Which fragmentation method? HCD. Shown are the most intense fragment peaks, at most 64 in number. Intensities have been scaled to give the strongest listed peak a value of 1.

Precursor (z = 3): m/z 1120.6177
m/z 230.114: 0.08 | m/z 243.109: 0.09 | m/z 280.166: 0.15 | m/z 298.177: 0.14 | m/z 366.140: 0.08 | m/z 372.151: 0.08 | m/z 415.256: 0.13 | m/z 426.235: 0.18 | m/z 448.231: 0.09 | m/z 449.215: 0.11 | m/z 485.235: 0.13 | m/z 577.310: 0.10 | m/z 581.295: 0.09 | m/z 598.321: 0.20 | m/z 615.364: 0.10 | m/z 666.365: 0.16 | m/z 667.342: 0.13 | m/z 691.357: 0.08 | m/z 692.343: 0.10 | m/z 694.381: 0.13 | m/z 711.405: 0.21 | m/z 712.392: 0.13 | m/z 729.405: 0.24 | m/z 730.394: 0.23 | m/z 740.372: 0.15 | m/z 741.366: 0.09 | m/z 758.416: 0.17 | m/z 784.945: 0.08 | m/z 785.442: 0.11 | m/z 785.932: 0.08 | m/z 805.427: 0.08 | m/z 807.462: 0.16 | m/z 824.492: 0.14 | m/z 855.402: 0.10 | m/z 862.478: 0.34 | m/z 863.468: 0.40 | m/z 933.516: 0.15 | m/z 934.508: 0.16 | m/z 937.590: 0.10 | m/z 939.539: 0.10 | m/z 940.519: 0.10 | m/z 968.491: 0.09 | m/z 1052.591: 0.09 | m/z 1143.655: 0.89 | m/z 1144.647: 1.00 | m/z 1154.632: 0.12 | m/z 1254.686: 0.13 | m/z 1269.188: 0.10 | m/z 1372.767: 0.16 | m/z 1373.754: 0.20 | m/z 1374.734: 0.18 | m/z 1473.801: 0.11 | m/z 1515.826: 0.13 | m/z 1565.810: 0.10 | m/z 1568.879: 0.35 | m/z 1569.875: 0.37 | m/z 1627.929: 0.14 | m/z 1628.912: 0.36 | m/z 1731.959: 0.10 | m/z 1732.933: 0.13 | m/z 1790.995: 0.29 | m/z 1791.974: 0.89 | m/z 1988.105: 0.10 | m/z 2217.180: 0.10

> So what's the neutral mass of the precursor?
M = (m/z − 1.00728) × 3 = 3358.831 Da.

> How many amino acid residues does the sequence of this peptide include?
The peptide is 30 residues long.

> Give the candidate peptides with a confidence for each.
LLNQELLLN[+0.9840]PTHQIYPVTQPLAPVHNPISV [98%]

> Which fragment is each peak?
230.114 [int(TQ)], 243.109 [int(NQ)], 280.166 [int(PVT-H2O)], 298.177 [int(PVT)], 372.151 [int(NQE)], 415.256 [y4], 426.235 [int(PVTQ)], 448.231 [int(PVHN)], 485.235 [int(LNQE)], 577.310 [int(PTHQI)], 581.295 [b5-NH3], 598.321 [b5], 615.364 [int(PLAPVH)], 666.365 [y6], 694.381 [b12^2], 711.405 [b6], 740.372 [int(PTHQIY)], 758.416 [b13^2], 784.945 [y15^2], 785.442 [y15^2 iso1], 807.462 [b7-NH3], 824.492 [b7], 862.478 [y8], 933.516 [y9], 937.590 [b8], 1052.591 [b9], 1143.655 [y11], 1154.632 [y21^2], 1254.686 [y12-NH3], 1372.767 [y13], 1515.826 [b13], 1568.879 [y15], 1569.875 [b28-NH3^2], 1628.912 [b14], 1731.959 [y16], 1791.974 [b15], 1988.105 [b17], 2217.180 [b19]